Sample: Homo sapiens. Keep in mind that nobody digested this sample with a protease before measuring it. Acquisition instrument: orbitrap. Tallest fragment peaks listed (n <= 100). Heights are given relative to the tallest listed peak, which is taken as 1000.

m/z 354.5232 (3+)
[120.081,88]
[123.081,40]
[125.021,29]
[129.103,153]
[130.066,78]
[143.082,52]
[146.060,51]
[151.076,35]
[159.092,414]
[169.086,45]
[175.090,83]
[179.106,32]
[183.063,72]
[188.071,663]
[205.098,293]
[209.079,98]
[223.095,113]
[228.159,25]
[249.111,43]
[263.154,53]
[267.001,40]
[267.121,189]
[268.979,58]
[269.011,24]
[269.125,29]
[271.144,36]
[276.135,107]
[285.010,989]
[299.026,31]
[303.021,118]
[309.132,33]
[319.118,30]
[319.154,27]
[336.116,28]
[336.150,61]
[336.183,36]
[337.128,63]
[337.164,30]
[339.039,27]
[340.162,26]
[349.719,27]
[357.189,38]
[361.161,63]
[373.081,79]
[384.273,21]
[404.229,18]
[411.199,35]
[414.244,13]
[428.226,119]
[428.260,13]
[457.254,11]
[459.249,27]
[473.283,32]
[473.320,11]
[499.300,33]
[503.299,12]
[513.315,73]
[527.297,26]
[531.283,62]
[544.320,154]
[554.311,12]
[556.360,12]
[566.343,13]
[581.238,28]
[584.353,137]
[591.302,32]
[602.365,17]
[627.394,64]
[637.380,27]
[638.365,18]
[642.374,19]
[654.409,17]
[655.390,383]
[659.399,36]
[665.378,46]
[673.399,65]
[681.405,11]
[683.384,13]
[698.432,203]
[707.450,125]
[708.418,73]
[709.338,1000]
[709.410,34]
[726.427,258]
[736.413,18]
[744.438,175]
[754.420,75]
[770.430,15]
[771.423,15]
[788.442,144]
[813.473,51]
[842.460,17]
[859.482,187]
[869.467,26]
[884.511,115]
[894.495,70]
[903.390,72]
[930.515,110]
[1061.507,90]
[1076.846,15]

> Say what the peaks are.
m/z 205.098: y1
m/z 276.135: y2
m/z 404.229: y3
m/z 503.299: y4
m/z 659.399: y5
m/z 788.442: y6
m/z 859.482: y7
m/z 930.515: y8
m/z 642.374: y5-NH3
m/z 770.430: y6-H2O
m/z 771.423: y6-NH3
m/z 842.460: y7-NH3
m/z 175.090: a2
m/z 531.283: parent^2+
m/z 159.092: immonium W

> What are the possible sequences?
MAAERVKAW
P(correct): 99%